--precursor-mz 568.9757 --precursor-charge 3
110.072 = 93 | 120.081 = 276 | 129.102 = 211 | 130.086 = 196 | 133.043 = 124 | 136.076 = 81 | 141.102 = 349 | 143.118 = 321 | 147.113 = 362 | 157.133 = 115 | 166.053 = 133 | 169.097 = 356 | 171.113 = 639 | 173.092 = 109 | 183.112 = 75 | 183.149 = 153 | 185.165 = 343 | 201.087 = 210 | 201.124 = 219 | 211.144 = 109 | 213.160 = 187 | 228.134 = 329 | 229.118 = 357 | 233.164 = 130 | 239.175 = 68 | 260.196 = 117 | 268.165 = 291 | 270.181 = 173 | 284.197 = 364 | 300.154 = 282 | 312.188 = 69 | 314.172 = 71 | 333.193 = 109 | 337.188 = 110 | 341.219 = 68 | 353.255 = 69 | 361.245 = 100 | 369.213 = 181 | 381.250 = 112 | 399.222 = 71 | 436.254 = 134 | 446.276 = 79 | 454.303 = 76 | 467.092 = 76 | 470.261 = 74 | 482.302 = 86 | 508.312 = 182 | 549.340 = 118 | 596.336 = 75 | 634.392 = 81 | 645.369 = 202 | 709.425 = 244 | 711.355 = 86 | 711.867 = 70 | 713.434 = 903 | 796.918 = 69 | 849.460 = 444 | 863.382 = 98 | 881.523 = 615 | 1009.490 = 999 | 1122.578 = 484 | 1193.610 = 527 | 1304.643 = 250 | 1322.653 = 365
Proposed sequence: IGLVEALC(cam)GFHFTLK
Confidence: high, 99%
Modifications: carbamidomethylation on C8
Molecular formula: C80H125N19O20S
Precursor mass error: -1.0 ppm
Intensity explained: 59%
Cleavages seen: 12 of 14
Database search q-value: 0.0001
Precursor neutral mass: 1703.905 Da
Marked peaks: 110.072 (Imm-H), 120.081 (Imm-F), 129.102 (y1-H2O+), 130.086 (y1-NH3+), 133.043 (Imm-C(cam)), 143.118 (a2+), 147.113 (y1+), 171.113 (b2+), 173.092 (internal EA-CO), 185.165 (internal LV-CO), 201.087 (internal EA), 201.124 (internal VE-CO), 213.160 (internal LV), 229.118 (internal VE), 260.196 (y2+), 270.181 (internal GLV), 284.197 (b3+), 300.154 (internal VEA), 314.172 (internal EAL), 361.245 (y3+), 399.222 (internal GLVE), 508.312 (y4+), 645.369 (y5+), 849.460 (y7+), 1009.490 (y8+), 1122.578 (y9+), 1193.610 (y10+), 1304.643 (y11-H2O+), 1322.653 (y11+)

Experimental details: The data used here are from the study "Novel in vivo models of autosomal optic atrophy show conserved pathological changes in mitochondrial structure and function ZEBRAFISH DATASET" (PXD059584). The sample was taken from Danio rerio. Sample conditions: material: larval heads. The sample was digested using trypsin. Analysis was carried out on Q Exactive. Fragments with a clear isotope pattern were recalculated as singly charged ions.